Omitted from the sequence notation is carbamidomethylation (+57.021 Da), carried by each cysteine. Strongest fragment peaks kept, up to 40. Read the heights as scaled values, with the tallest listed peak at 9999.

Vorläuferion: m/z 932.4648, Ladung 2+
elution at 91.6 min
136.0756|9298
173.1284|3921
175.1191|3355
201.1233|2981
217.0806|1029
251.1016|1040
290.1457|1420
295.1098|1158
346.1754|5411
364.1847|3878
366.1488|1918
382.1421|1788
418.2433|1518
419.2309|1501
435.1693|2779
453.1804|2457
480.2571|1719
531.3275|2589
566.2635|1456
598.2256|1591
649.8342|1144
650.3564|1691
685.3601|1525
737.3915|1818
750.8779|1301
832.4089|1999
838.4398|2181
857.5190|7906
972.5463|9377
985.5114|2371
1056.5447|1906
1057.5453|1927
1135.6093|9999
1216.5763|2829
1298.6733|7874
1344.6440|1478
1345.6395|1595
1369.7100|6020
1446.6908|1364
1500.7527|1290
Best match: LSYMAYYN[+0.9840]NLVLKDR, near certain
Mods: deamidation on N8 | Chemical formula: C85H130N20O25S | Monoisotopic mass: 1862.9237 Da | Precursor error: -4.6 ppm | Explained intensity: 78% | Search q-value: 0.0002 | Protein: Vitellogenin (NEMVEDRAFT_v1g205229, A7S177) | Species: Nematostella vectensis | Precursor neutral mass: 1862.915 Da | Residues whose order the peaks leave open: L1-S2, N9-V11
Identified fragments: imm(Y) = 136.0756, a2 = 173.1284, y1 = 175.1191, b2 = 201.1233, int(SY) = 251.1016, y2 = 290.1457, int(YM) = 295.1098, b3-H2O = 346.1754, b3 = 364.1847, int(YMA) = 366.1488, int(SYM) = 382.1421, y3 = 418.2433, int(SYMA) = 453.1804, y4 = 531.3275, b5 = 566.2635, y10++ = 649.8342, y11++ = 685.3601, y12++ = 750.8779, y13++ = 832.4089, y7 = 857.5190, y8 = 972.5463, y9 = 1135.6093, y10 = 1298.6733, y11 = 1369.7100, b12 = 1446.6908, y12 = 1500.7527

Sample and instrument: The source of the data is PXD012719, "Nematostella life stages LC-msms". This one is from Nematostella vectensis. Cleavage enzyme: trypsin. Note that the data were acquired on Q Exactive with HCD fragmentation.